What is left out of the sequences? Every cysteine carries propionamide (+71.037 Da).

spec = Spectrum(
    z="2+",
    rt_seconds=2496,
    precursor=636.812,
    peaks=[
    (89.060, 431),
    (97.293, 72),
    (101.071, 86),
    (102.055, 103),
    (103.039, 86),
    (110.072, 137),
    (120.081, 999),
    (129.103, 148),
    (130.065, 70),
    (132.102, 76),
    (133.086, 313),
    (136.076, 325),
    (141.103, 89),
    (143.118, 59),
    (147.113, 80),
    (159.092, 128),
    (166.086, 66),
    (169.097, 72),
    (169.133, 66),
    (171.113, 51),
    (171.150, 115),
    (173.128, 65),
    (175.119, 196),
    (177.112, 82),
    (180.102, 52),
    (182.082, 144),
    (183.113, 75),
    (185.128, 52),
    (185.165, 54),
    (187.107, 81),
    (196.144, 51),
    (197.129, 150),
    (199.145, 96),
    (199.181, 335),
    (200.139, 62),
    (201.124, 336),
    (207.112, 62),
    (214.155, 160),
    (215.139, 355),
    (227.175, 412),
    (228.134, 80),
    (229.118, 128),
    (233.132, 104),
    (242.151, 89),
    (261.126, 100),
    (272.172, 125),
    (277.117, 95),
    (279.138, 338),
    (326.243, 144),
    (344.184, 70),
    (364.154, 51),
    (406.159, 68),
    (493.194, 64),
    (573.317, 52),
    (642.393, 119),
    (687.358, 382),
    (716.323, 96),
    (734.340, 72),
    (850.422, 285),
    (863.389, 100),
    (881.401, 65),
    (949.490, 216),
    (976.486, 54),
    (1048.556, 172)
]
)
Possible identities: {"QLSFEEFIM[Oxidation]L": "75%"}
Measured neutral mass: 1271.609 Da
Marked peaks:
101.071	a1
102.055	immonium E
120.081	immonium F
132.102	y1
214.155	a2
215.139	y2-64
242.151	b2
261.126	y2-18
279.138	y2
364.154	int. SFE
406.159	int. FEE
493.194	int. SFEE
716.323	b6-18
734.340	b6
863.389	b7-18
881.401	b7
976.486	b8-18

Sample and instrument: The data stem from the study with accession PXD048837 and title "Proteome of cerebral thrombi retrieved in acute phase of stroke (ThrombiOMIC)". The biological material was derived from Homo sapiens. Sample conditions: material: cerebral thrombus; clinical group: acute ischemic stroke with large vessel occlusion; treatment: mechanical thrombectomy; extract: gel portion 130-40 kDa, in-gel tryptic digest. Cleaved with trypsin. Data were collected with HCD fragmentation on Q Exactive.